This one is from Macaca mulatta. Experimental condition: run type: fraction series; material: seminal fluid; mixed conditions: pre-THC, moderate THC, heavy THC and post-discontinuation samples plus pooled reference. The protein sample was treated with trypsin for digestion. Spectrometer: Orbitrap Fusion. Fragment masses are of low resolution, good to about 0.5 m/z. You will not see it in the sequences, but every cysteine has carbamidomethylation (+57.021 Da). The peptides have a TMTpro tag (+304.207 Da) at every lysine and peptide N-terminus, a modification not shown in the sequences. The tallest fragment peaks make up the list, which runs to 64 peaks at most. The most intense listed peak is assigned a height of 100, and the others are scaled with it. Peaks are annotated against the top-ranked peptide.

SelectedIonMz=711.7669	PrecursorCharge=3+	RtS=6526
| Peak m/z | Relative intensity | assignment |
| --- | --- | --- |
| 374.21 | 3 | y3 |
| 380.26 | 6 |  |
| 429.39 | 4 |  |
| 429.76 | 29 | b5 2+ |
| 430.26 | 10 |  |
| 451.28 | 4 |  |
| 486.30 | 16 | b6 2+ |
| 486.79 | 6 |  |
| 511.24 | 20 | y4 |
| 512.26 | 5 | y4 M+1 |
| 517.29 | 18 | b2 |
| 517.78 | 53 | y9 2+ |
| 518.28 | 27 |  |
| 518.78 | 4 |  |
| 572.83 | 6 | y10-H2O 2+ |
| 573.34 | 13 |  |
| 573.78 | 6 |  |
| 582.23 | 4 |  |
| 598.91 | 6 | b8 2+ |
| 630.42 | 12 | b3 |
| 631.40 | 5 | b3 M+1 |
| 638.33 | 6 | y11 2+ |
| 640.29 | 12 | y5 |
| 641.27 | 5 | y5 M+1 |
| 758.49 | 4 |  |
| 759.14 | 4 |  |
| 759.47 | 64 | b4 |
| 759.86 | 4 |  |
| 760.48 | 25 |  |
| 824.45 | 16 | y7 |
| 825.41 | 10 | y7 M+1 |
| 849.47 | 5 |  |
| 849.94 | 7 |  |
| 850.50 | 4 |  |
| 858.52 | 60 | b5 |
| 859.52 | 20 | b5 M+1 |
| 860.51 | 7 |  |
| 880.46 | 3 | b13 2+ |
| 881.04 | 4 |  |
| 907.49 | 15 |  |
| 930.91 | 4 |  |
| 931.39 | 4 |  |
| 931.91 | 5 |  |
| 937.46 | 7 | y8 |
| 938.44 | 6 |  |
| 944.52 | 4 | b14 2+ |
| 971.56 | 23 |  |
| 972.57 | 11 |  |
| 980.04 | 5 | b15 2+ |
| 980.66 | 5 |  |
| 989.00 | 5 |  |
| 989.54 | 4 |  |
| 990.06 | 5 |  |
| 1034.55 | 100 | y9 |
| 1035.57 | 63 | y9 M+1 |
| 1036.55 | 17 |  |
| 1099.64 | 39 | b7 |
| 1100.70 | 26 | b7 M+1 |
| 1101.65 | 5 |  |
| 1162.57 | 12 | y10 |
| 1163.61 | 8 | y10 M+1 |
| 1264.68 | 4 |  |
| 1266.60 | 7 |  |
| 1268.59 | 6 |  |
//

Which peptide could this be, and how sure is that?
VLIEVLQPLIAEHQAR
Probability correct: 0.99

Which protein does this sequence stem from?
Tryptophan--tRNA ligase, cytoplasmic (WARS1, F6QVM3), residues 437 to 452; number of other genes with the same peptide: 2.

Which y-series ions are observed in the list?
y3, y4, y5, y7, y8, y9, y10 and y11.

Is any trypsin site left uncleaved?
None present.